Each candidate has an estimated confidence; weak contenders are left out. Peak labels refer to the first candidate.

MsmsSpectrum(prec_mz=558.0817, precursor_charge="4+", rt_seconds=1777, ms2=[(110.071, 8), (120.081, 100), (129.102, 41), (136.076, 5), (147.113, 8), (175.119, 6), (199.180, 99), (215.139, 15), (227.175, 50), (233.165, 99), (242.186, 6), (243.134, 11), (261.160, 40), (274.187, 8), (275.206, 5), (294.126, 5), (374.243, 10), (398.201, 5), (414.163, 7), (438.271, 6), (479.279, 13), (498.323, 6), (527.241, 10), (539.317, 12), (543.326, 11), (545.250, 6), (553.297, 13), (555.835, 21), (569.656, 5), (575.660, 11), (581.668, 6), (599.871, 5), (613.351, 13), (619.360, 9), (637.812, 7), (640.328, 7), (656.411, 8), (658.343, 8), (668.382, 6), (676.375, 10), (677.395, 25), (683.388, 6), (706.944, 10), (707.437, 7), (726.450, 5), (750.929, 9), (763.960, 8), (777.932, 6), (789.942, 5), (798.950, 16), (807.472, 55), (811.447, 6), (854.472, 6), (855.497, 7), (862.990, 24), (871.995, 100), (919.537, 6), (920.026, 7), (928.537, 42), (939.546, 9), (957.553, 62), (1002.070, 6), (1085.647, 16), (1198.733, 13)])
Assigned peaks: immonium H 110.071; immonium F 120.081; y1-H2O 129.102; immonium Y 136.076; y1 147.113; a2 199.180; int. TL 215.139; b2 227.175; int. LK 242.186; int. LE 243.134; y4-H2O^2 261.160; y2 275.206; b3 374.243; y3 438.271; y8^2 479.279; y4 539.317; y9^2 543.326; y15^3 581.668; y10^2 599.871; y16^3 619.360; y11^2 656.411; y17^3 668.382; y5 676.375; y13^2 763.960; y14^2 807.472; y15-H2O^2 862.990; y15^2 871.995; y16-H2O^2 919.537; y16-NH3^2 920.026; y16^2 928.537; y8-H2O 939.546; y8 957.553; y17^2 1002.070; y9 1085.647; y10 1198.733
Rank 1: ILFLESNTLLKPAIHTYKK (99%)
Modifications: none
Chemical formula: C106H173N25O27
Monoisotopic mass: 2228.2933 Da
Error: +2.0 ppm
Matched intensity: 71%
Backbone bonds with an ion: 14 of 18
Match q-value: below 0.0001
From protein: Transcriptional regulator, MarR family with acetyltransferase activity (Amuc_0834, B2UQD2)
Species: Akkermansia muciniphila

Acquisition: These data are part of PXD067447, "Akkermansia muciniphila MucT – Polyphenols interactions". organism=Akkermansia muciniphila ATCC BAA-835. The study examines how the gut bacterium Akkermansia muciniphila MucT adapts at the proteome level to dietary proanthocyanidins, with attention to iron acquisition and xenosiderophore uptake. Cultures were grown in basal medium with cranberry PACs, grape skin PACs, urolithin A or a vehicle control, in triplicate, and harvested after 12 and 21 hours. Experimental condition: strain: MucT (ATCC BAA-835); material: cells; medium: basal medium; treatment: vehicle control; time: 21 h. The enzyme used for digestion was trypsin. Acquisition details: instrument Orbitrap Exploris 480, fragmentation HCD.